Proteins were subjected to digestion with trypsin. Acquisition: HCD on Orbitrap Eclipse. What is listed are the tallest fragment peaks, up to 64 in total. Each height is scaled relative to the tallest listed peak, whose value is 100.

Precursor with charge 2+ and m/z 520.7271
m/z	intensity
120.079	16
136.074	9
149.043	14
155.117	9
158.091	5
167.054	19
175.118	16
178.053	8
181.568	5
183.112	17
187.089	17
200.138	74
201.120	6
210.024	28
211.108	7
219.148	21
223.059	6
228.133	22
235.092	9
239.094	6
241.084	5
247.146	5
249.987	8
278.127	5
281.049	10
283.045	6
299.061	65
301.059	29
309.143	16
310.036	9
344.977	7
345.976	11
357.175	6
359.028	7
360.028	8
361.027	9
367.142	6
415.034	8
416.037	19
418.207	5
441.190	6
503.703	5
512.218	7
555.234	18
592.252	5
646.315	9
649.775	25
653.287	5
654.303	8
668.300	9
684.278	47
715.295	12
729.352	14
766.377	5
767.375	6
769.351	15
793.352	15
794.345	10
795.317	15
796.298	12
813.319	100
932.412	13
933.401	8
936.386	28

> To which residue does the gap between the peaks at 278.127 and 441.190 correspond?
A gap of 163.063 fits tyrosine (Y), residue mass 163.063.

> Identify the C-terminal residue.
R, that is, arginine.

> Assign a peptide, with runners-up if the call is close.
DLQENYCR
How sure: 99%

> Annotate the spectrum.
136.074 = immonium Y, 158.091 = y1-NH3, 175.118 = y1, 201.120 = a2, 211.108 = b2-H2O, 278.127 = y2, 357.175 = b3, 441.190 = y3, 512.218 = prec-NH3 2+, 555.234 = y4, 684.278 = y5, 795.317 = y6-NH3

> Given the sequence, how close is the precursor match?
m/z (calc) = 520.7269; error = +0.3 ppm.

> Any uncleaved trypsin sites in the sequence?
The peptide contains none.

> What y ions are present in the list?
y1, y2, y3, y4 and y5.